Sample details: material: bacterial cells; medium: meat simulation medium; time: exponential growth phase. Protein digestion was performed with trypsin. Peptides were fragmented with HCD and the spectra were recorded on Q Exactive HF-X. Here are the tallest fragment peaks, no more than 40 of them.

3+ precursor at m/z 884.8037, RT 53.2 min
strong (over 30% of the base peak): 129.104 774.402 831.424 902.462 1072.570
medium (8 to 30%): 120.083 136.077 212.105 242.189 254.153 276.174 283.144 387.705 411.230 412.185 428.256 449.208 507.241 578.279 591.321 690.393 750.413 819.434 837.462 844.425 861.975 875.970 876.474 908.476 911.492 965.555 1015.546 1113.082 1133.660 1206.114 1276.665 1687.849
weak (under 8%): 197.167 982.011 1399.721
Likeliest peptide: KIADYVFKPNAEGFGIAGPVAGMSGR
Estimated confidence: 0.99
Modifications: none | Formula: C120H186N32O34S | Precursor error: +13.7 ppm | Protein: Aldehyde-alcohol dehydrogenase (adhE, A0AB35G039) | Protein positions: 302-327 | Organism: Leuconostoc gelidum | Measured neutral mass: 2651.389 Da | Order not fixed by the main ion series: K1-I2, A3-D4, P9-E12, G13-F14, P19-V20, G22-R26
Peak annotations:
y10: 902.462
y9: 831.424
y8: 774.402
y12: 1072.570
y6: 578.279
y24++: 1206.114
b16++ isotope: 876.474
b6: 690.393
b7: 837.462
y5: 507.241
b4: 428.256
y14: 1276.665
b15++: 819.434
int FK: 276.174
b16++: 875.970
y18: 1687.849
y11: 1015.546
y8++: 387.705
b8: 965.555
b5: 591.321
int ADYV: 449.208
b2: 242.189
y19++: 908.476
y18++: 844.425
b17++: 911.492
Imm-F: 120.083
int PNAE: 412.185
y22++: 1113.082
int PN: 212.105
int GPV: 254.153
b4-NH3: 411.230
Imm-Y: 136.077
int PNA: 283.144
y20++: 982.011